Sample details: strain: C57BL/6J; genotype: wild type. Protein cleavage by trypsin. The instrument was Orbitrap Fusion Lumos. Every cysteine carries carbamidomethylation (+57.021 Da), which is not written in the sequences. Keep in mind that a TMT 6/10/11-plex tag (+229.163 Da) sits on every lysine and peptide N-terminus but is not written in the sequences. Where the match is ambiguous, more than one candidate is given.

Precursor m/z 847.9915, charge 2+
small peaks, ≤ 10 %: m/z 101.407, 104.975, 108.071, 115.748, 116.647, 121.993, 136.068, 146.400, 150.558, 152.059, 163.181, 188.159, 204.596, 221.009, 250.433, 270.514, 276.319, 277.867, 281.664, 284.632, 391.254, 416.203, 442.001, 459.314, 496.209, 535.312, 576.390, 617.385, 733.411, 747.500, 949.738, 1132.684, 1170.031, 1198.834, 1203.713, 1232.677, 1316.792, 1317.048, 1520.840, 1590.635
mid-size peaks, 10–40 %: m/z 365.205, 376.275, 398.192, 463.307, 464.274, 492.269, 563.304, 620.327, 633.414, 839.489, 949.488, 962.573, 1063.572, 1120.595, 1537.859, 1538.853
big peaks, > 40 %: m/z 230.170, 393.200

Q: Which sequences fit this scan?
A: M(+31.99)VAGLDTIGLSK (0.90)

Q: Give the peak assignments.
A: {"376.28": "y1", "463.31": "y2", "576.39": "y3", "633.41": "y4", "962.57": "y7", "1132.68": "y9", "1203.71": "y10", "393.20": "b1", "492.27": "b2", "563.30": "b3", "620.33": "b4", "733.41": "b5", "949.49": "b7", "1232.68": "b10", "365.21": "a1", "464.27": "a2", "535.31": "a3", "230.17": "tag ion"}